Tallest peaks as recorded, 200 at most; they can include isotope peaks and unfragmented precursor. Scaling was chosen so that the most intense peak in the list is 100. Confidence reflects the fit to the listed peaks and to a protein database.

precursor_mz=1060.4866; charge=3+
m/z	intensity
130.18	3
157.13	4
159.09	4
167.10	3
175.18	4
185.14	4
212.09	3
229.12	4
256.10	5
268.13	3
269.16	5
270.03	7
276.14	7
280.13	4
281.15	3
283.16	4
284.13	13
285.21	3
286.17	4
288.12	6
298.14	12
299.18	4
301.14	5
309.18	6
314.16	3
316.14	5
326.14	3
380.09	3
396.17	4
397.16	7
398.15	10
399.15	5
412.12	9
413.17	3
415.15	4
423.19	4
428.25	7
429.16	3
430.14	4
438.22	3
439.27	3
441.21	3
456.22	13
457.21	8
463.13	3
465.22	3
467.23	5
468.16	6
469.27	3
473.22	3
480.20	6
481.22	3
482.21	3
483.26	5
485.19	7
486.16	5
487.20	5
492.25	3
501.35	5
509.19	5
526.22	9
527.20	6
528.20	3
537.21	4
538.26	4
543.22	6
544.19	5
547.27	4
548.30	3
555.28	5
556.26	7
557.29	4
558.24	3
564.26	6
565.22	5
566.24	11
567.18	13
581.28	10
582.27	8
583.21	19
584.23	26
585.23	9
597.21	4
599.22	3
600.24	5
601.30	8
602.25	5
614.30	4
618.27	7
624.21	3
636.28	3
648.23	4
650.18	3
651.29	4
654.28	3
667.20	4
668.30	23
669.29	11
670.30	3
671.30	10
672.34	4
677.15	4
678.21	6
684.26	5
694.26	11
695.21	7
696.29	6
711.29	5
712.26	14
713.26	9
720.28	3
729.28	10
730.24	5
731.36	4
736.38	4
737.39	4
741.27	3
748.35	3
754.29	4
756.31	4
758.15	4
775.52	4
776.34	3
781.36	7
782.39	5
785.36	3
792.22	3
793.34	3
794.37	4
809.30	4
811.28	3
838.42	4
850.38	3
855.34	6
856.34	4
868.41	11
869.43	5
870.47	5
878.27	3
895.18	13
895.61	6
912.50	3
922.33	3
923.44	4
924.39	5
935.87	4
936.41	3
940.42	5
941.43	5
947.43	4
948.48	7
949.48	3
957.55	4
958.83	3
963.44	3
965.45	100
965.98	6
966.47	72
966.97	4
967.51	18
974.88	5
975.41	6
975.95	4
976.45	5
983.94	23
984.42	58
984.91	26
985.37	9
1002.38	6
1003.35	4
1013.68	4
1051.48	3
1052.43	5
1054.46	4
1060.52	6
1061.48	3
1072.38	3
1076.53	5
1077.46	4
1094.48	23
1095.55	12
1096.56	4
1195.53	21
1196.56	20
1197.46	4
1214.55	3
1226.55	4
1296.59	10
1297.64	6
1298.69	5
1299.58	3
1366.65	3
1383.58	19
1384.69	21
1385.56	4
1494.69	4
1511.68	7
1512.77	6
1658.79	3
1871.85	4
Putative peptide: EWNNGQPWNSPPNFQSTTEPSISTGFTR
Posterior probability: 0.99
Mods: none; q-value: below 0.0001; Protein: Fungal lipase-type domain-containing protein (Tery_3825, Q10Y05); Protein positions: 138-165; Protein's organism: Trichodesmium erythraeum
Interpreted peaks:
965.45	y9
584.23	b5-NH3
1094.48	y10
668.30	y6
983.94	y18++ or b17-H2O++
1195.53	y11
1383.58	y13
583.21	b5-H2O
712.26	b6-NH3
1095.55	y10 isotope
298.14	b2-H2O
868.41	y8
669.29	y6 isotope
581.28	y5
729.28	b6
1296.59	y12
526.22	b4-H2O
585.23	b5-NH3 isotope
412.12	b3-H2O
713.26	b6-NH3 isotope
1511.68	y14
276.14	y2
781.36	y7
288.12	a2
1512.77	y14 isotope
1297.64	y12 isotope
480.20	y4
316.14	b2
730.24	b6 isotope
869.43	y8 isotope
159.09	imm W
423.19	y3
947.43	y9-H2O
809.30	b7-NH3
430.14	b3
850.38	y8-H2O
1658.79	y15

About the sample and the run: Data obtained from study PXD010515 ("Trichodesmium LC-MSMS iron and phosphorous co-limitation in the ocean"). The specimen is from Trichodesmium erythraeum IMS101. Sample details: strain: IMS101. Digestion of the proteins employed trypsin. The peptides were measured on Orbitrap Fusion. Fragment tolerance: 0.5 m/z.